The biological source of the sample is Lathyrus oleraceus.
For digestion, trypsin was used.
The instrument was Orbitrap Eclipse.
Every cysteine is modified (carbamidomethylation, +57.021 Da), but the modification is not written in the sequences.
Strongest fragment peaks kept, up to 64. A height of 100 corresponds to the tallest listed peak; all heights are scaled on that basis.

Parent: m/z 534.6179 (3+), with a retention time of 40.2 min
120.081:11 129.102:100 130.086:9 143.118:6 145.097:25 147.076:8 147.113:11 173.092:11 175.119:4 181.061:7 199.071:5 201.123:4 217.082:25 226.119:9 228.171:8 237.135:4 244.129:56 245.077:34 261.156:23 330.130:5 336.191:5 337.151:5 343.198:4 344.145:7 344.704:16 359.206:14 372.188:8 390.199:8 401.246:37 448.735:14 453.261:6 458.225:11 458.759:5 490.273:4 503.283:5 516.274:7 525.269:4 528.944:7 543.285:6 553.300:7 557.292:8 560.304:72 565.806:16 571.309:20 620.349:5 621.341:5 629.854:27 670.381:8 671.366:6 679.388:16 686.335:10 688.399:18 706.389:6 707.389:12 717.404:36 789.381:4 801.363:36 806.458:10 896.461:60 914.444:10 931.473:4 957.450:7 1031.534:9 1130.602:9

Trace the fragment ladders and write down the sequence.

Neutral mass 1600.832 Da (precursor m/z 534.6179, 3+).

Start at 19.018 (water plus a proton) and follow the y series from the C-terminus:
y1 147.113: +128.095 = K
y2 261.156: +114.043 = N
y3 390.199: +129.043 = E
y4 503.283: +113.084 = L/I
y5 560.304: +57.021 = G
y6 688.399: +128.095 = K
y 1031.534: +343.135 = residues not identified by this step
y 1130.602: +99.068 = V
How far from the last y ion to MH+? 471.24 = residues not identified by this step

From a start of one proton (1.007), the b ions read from the N-terminal end:
b2 245.077: +244.070 = possibly D + E, or M(+15.99) + P
b3 344.145: +99.068 = V
b5 571.309: +227.164 = possibly K + V
b6 686.335: +115.026 = D
b7 801.363: +115.028 = D
b8 914.444: +113.081 = L/I

Across the two ladders, b 344.145 to the complement of y 1130.602: 128.10 = K

The steps fix <244.070>VKVDDLKGLENK, where a mass stands for residues that they leave open. L is written for L/I.

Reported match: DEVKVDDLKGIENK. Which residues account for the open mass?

- DE: calculated 244.070, observed 244.070
The peptide's calculated mass is 1600.831 Da.

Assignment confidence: 99%
Fragment matches:
y1	147.113
y2	261.156
y3	390.199
y4	503.283
y5	560.304
y6	688.399
y6²⁺	344.704
y7²⁺	401.246
y8²⁺	458.759
y9	1031.534
y9²⁺	516.274
y10	1130.602
y10²⁺	565.806
y11²⁺	629.854
y12²⁺	679.388
y12³⁺	453.261
b2	245.077
b3	344.145
b5	571.309
b6	686.335
b7	801.363
b8	914.444
y1-H2O	129.102
y1-NH3	130.086
y2-NH3	244.129
y3-H2O	372.188
y6-NH3	671.366
y6-NH3²⁺	336.191
y10-NH3²⁺	557.292
y11-NH3²⁺	621.341
b5-H2O	553.300
a2	217.082
precursor-NH3³⁺	528.944
int(VK)	228.171
int(VDD)	330.130
int(KVD)	343.198
int(KVDD)	458.225